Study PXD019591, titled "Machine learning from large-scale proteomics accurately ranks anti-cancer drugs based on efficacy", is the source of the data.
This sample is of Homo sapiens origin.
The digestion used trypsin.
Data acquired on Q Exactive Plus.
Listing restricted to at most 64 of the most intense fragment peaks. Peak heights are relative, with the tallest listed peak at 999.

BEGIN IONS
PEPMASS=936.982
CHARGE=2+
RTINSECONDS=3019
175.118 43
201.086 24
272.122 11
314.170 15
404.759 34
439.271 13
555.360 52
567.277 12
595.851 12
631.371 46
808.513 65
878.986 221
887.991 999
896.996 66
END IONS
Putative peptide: EALAEAALES[Phospho]PRPALVR
Confidence in the match: 0.99
Next best: none
Modified residues: phosphorylation on S10
Molecular formula: C78H134N23O28P
Cleavages seen: 5 of 16
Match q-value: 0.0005
From protein: Na(+)/H(+) exchange regulatory cofactor NHE-RF1 (NHERF1, O14745)
Residues: 271-287
Taxon: Homo sapiens
Measured neutral mass: 1871.949 Da
Matched peaks:
ion	m/z
y(1)+	175.118
b(2)+	201.086
int AEA	272.122
b(3)+	314.170
y(8)-H3PO4++	439.271
y(5)+	555.360
b(6)-H2O+	567.277
y(11)-H3PO4++	595.851
y(12)-H3PO4++	631.371
y(7)+	808.513
prec-H3PO4++	887.991